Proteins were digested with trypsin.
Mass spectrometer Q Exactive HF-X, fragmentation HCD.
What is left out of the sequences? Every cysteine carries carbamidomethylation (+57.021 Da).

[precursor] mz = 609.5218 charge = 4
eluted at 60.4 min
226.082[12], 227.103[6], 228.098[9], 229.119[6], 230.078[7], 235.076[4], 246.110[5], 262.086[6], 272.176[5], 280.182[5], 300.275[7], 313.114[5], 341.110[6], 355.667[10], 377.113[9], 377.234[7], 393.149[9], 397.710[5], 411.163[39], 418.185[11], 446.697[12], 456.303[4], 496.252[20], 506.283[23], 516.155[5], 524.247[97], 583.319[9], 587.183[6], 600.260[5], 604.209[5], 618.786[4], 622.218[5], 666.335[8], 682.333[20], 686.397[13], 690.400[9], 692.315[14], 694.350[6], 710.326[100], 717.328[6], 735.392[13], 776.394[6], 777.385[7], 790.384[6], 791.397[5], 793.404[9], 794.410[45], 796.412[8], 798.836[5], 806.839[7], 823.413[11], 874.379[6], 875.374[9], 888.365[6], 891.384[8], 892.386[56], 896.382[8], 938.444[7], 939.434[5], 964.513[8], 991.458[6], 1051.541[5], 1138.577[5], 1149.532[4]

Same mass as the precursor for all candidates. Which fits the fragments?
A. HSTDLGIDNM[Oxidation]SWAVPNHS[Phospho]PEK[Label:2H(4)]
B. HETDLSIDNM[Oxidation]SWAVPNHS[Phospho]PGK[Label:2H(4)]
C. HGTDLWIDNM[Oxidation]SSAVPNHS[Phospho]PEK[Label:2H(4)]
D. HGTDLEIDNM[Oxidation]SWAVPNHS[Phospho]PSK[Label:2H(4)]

Answer: C, HGTDLWIDNM[Oxidation]SSAVPNHS[Phospho]PEK[Label:2H(4)]. Matches among the b and y ions: 6 for A, 0 for B, 15 for C and 2 for D.

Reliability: very high, 99%
Peak labels: 280.182 y2, 377.234 y3, 892.386 y7, 446.697 y7^2, 991.458 y8, 1149.532 y10, 618.786 y11^2, 806.839 y14^2, 411.163 b4, 524.247 b5, 710.326 b6, 355.667 b6^2, 823.413 b7, 938.444 b8, 600.260 b10^2, 583.319 y5-H3PO4, 794.410 y7-H3PO4, 874.379 y7-H2O, 397.710 y7-H3PO4^2, 964.513 y9-H3PO4, 1051.541 y10-H3PO4, 1138.577 y11-H3PO4, 393.149 b4-H2O, 692.315 b6-H2O, 496.252 a5, 682.333 a6, 227.103 int(PE), 228.098 int(SSA-H2O), 229.119 int(DL), 230.078 int(DN), 235.076 int(M[Oxidation]S), 246.110 int(SSA), 262.086 int(NM[Oxidation]), 377.113 int(DNM[Oxidation])